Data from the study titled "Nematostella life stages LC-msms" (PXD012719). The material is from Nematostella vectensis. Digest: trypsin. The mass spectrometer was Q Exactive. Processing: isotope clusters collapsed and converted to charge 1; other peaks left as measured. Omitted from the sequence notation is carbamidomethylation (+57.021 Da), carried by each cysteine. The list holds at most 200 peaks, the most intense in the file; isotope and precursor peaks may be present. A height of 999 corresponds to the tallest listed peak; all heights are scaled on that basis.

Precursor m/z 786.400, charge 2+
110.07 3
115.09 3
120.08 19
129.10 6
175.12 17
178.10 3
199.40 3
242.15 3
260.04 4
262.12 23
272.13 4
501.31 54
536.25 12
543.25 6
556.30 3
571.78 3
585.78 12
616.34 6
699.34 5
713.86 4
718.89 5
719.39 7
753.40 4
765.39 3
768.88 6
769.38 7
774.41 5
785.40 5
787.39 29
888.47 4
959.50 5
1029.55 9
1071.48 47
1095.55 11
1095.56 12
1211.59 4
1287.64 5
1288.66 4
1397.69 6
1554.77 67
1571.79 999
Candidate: GAREEYLHDVLNR
Reliability: fairly confident
Modified residues: none
Monoisotopic mass: 1570.7852 Da
Intensity explained: 83%
Backbone bonds with an ion: 7 of 12
From protein: Pyruvate kinase (NEMVEDRAFT_v1g157664, A7RER9)
Order not fixed by the main ion series: G1-R3, Y6-L7, L11-N12
Fragment matches:
Imm-H	110.07
y1	175.12
y2-NH3	272.13
y4	501.31
b9^2+	536.25
b5	543.25
b10^2+	585.78
y5	616.34
b12^2+	699.34
y11-NH3^2+	713.86
y6	753.40
y8	1029.55
b9	1071.48
y10	1287.64
b12	1397.69
precursor	1571.79